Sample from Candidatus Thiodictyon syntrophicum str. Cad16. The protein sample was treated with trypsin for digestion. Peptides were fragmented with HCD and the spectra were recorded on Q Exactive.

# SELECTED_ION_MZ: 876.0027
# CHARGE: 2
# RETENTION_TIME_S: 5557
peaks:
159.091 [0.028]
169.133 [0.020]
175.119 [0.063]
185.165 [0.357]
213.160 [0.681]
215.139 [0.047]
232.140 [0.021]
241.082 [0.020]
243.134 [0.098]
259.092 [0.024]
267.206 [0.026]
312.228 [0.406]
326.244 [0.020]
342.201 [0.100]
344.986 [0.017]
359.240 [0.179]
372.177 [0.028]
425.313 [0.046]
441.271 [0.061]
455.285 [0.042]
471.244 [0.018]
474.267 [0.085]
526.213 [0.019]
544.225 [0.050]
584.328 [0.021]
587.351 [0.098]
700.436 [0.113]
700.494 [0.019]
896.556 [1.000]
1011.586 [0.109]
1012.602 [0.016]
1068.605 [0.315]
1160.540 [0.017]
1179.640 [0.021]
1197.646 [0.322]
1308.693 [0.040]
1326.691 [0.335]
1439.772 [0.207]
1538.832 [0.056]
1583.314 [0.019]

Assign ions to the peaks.
- y(1) +R, 175.119
- y(3) +AL, 359.240
- y(4) +D, 474.267
- y(5) +L, 587.351
- y(6) +L, 700.436
- y(8) +PV, 896.556
- y(9) +D, 1011.586
- y(10) +G, 1068.605
- y(11) +E, 1197.646
- y(12) +E, 1326.691
- y(13) +L, 1439.772
- y(14) +V, 1538.832
- b(2) +LV, 213.160
- b(3) +V, 312.228
- b(4) +L, 425.313
- y(11)-H2O, 1179.640
- a(2), 185.165
- int(LE-CO), 215.139
- int(EE-H2O), 241.082
- int(LE), 243.134
- int(EE), 259.092
- int(VLL), 326.244
- int(VLE), 342.201
- int(LEE), 372.177
- int(VVLE), 441.271
- int(VLEE), 471.244

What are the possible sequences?
LVVLEEGDPVLLDALR
Probability correct: 0.99

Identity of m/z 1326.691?
m/z 1326.691 is due to y(12), that is, the last 12 residues (EEGDPVLLDALR), charge 1+.